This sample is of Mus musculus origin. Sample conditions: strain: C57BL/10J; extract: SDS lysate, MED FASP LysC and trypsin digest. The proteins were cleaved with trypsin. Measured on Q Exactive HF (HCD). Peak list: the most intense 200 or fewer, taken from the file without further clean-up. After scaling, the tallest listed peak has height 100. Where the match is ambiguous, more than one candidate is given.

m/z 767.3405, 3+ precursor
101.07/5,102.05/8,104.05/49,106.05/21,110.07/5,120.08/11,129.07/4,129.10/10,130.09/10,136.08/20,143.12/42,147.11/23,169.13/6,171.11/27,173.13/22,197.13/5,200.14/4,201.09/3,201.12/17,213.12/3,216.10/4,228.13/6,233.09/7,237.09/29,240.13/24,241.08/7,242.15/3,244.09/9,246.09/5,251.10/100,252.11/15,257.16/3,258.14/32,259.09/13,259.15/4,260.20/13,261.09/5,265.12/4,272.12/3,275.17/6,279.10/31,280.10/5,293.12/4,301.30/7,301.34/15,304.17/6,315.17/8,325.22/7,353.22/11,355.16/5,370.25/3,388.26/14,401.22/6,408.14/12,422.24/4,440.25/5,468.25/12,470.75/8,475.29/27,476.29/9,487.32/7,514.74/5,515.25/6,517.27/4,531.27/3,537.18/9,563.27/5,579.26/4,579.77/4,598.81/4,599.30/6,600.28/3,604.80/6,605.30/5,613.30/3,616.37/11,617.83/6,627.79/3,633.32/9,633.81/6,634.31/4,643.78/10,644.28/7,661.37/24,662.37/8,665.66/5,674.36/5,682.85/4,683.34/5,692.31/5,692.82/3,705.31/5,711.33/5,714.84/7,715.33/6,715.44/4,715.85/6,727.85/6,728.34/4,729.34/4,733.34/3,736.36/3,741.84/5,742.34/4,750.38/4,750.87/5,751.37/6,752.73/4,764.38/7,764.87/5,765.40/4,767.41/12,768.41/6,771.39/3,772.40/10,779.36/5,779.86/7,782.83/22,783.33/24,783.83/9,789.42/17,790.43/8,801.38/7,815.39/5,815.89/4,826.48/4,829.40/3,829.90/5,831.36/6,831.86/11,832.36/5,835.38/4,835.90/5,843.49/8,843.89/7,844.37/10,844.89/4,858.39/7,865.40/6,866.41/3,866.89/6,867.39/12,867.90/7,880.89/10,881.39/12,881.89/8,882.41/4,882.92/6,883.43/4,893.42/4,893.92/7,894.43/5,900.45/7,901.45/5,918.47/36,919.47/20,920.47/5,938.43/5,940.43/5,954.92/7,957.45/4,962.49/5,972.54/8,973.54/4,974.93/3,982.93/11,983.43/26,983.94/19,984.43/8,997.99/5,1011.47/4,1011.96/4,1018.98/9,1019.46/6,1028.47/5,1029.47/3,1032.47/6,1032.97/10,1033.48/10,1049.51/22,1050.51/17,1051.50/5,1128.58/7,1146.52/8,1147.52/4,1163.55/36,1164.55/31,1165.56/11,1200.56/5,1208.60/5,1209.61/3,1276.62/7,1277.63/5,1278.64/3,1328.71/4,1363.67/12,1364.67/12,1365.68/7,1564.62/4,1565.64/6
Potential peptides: {"DYEEYGPSICRHNPVFGVMS": "probable"}
Calculated monoisotopic mass: 2299.0038 Da | Mass error: -1.8 ppm | Intensity explained: 28% | Backbone bonds with an ion: 9 of 19 | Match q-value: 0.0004 | Protein match: Actin-related protein 3B (Actr3b, Q641P0) | Location: 399-418 | Measured neutral mass: 2299.000 Da | Order not shown by the fragments: D1-Y2, Y5-N13, F16-G17
What each peak is: a2 at 251.10 | immonium M at 104.05 | b2 at 279.10 | y2 at 237.09 | b13++ 13C at 783.33 | b13++ at 782.83 | y1 at 106.05 | immonium Y at 136.08 | a2 13C at 252.11 | b15++ 13C at 881.39 | b3 at 408.14 | immonium F at 120.08 | b14++ 13C at 831.86 | b17++ at 982.93 | b18++ 13C2 at 1033.48 | b18++ 13C at 1032.97 | b15++ at 880.89 | b13++ 13C2 at 783.83 | b4 at 537.18 | immonium E at 102.05 | b15++ 13C2 at 881.89 | y13-H2O++ at 714.84 | internal VFG at 304.17 | b18++ at 1032.47 | b14++ at 831.36 | y16++ 13C at 882.92 | internal PVFG at 401.22 | y13-NH3++ at 715.33 | b2 13C at 280.10 | immonium H at 110.07 | b14++ 13C2 at 832.36 | b2-H2O at 261.09 | y17-NH3++ at 938.43 | y16++ at 882.41 | y18++ 13C at 1011.96 | y18++ at 1011.47 | y7 at 736.36
Likely also present: GISLNMEQWSQLK, charge 2, m/z 767.39; its peaks: y1 at 147.11 | b2 at 171.11 | b3 at 258.14 | y2 at 260.20 | y3 at 388.26 | y4 at 475.29 | y5 at 661.37 | y6 at 789.42 | y7 at 918.47 | y8 at 1049.51 | b10 at 1146.52 | y9 at 1163.55 | y11 at 1363.67